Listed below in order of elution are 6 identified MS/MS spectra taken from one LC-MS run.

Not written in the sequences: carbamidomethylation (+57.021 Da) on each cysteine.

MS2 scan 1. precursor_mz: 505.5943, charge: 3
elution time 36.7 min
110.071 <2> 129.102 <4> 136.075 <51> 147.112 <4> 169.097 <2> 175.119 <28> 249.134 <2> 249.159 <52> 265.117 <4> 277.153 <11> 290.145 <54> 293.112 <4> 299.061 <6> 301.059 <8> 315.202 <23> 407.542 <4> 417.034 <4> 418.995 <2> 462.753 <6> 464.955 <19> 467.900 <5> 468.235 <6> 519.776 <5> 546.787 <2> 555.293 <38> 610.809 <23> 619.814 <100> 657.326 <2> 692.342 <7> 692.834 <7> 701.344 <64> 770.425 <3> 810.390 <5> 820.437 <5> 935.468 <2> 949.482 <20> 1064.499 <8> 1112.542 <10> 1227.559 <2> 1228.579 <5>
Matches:
1) LYEANHLIRDDR, probability 99%
Error: -1.8 ppm | Explained intensity: 77% | Residues whose order the peaks leave open: H6-D10
Peak labels:
imm H	110.071
imm Y	136.075
y1	175.119
a2	249.159
int YE-CO	265.117
b2	277.153
y2	290.145
int YE	293.112
y7(2+)	462.753
y11(3+)	467.900
y11(3+)+i	468.235
y8(2+)	519.776
y9(2+)	555.293
y10-H2O(2+)	610.809
y10(2+)	619.814
y5-NH3	657.326
y11-H2O(2+)	692.342
y11-NH3(2+)	692.834
y11(2+)	701.344

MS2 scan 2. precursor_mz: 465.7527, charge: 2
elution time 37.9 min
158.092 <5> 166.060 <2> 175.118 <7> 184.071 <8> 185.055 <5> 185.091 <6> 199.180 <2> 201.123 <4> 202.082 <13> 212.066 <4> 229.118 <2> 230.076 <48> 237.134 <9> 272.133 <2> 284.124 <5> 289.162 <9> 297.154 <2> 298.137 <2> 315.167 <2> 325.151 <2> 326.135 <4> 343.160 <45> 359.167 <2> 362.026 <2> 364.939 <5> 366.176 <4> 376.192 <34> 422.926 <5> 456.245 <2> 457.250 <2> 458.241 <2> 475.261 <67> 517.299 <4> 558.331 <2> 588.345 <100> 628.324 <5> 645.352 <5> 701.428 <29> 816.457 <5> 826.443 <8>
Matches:
1) NDILVSGGR, probability 99%
Error: -2.4 ppm | Explained intensity: 82% | Residues whose order the peaks leave open: none
Peak labels:
y1-NH3	158.092
y1	175.118
int DI-CO	201.123
a2	202.082
b2-H2O	212.066
int DI	229.118
b2	230.076
y3-NH3	272.133
y3	289.162
a3	315.167
b3-H2O	325.151
b3-NH3	326.135
b3	343.160
y4-NH3	359.167
y4	376.192
b4	456.245
y5-H2O	457.250
y5	475.261
y6	588.345
y7	701.428
y8	816.457

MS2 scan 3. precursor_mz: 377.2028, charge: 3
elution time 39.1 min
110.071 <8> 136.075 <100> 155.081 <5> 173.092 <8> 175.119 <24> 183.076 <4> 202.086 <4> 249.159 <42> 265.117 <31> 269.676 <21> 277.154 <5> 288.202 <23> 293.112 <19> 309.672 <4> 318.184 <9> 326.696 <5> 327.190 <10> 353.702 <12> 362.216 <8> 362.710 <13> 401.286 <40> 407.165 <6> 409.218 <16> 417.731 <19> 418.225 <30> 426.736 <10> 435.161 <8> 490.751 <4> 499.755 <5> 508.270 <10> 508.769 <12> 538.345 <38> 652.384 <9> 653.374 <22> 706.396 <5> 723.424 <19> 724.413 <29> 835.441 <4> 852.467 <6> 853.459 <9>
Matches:
1) LYEAN[+0.9840]HLIR, probability 95%
Error: -5.5 ppm | Explained intensity: 74% | Residues whose order the peaks leave open: none
Peak labels:
imm H	110.071
imm Y	136.075
y1	175.119
a2	249.159
int YE-CO	265.117
y4(2+)	269.676
b2	277.154
y2	288.202
int YE	293.112
y5(2+)	327.190
y6(2+)	362.710
y3	401.286
y7-H2O(2+)	418.225
y8-H2O(2+)	499.755
y8(2+)	508.769
y4	538.345
y5	653.374
y6	724.413
y7-H2O	835.441
y7	853.459

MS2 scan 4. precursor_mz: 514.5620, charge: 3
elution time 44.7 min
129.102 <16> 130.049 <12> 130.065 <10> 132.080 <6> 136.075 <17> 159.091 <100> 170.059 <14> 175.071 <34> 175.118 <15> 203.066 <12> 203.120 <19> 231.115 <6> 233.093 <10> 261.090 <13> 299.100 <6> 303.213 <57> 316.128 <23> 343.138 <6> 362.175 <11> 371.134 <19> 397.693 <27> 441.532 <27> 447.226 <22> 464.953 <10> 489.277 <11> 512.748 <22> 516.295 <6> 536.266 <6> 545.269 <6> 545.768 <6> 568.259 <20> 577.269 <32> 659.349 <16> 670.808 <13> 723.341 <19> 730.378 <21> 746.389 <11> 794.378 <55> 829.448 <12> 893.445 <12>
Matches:
1) DSWEMVASM[+15.9949]ADKR, probability 99%
Error: -0.5 ppm | Explained intensity: 79% | Residues whose order the peaks leave open: D1-S2, S8-M9, A10-D11
Peak labels:
imm W	159.091
a2	175.071
y1	175.118
b2	203.066
int MV-CO	203.120
int MV	231.115
int EM-CO	233.093
int EM	261.090
y2	303.213
int WE	316.128
y6(2+)	362.175
b3-H2O	371.134
y7(2+)	397.693
y8(2+)	447.226
y4	489.277
y9(2+)	512.748
y10-CH4SO(2+)	545.269
y10-CH4SO(2+)+i	545.768
y10-H2O(2+)	568.259
y10(2+)	577.269
y6-CH4SO	659.349
y6	723.341
y7-CH4SO	730.378
y7	794.378
y8-CH4SO	829.448
y8	893.445

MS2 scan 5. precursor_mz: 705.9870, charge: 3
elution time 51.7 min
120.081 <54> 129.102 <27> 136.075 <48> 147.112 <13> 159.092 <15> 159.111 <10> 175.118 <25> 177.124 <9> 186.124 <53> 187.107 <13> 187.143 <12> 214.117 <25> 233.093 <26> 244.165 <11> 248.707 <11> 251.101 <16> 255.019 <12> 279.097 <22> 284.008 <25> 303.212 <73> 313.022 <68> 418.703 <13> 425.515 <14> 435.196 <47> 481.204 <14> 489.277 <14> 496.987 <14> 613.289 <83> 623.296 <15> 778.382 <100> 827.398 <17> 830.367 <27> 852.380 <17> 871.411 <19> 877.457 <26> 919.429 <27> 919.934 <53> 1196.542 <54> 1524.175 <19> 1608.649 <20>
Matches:
1) YDPSKDSWEMVASMADKR, probability 90%
Error: -0.5 ppm | Explained intensity: 44% | Residues whose order the peaks leave open: Y1-D2, P3-M10, A12-M14, A15-D16
Peak labels:
imm Y	136.075
imm W	159.092
y1	175.118
a2	251.101
b2	279.097
y2	303.212
b8-H2O(2+)	481.204
y4	489.277
y16(3+)	613.289
y7	778.382
y8	877.457
y16(2+)	919.429
y16(2+)+i	919.934

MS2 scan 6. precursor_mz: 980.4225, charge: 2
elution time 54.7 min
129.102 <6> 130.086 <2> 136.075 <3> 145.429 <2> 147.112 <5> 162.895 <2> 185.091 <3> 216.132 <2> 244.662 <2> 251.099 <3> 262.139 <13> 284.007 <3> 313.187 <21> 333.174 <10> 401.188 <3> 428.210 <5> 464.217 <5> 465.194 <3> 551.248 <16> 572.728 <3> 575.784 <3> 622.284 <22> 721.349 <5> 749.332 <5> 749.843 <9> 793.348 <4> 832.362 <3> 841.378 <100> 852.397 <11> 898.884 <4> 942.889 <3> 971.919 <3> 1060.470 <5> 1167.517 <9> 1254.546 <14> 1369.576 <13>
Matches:
1) YDPSKDSWEMVASMADK, probability 99%
Error: -4.4 ppm | Explained intensity: 89% | Residues whose order the peaks leave open: P3-S4, W8-E9
Peak labels:
y1-H2O	129.102
y1-NH3	130.086
imm Y	136.075
y1	147.112
int PS	185.091
int SK	216.132
a2	251.099
y2	262.139
int PSK	313.187
y3	333.174
int DPSK	428.210
y4	464.217
y5	551.248
y6	622.284
y7	721.349
y13(2+)	749.332
b7	793.348
y15-H2O(2+)	832.362
y15(2+)	841.378
y8	852.397
y16(2+)	898.884
prec-NH3(2+)	971.919
y10	1167.517
y11	1254.546
y12	1369.576

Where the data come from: The sample was obtained from Homo sapiens. Proteins were cut into peptides with trypsin. Fragmentation was done with HCD.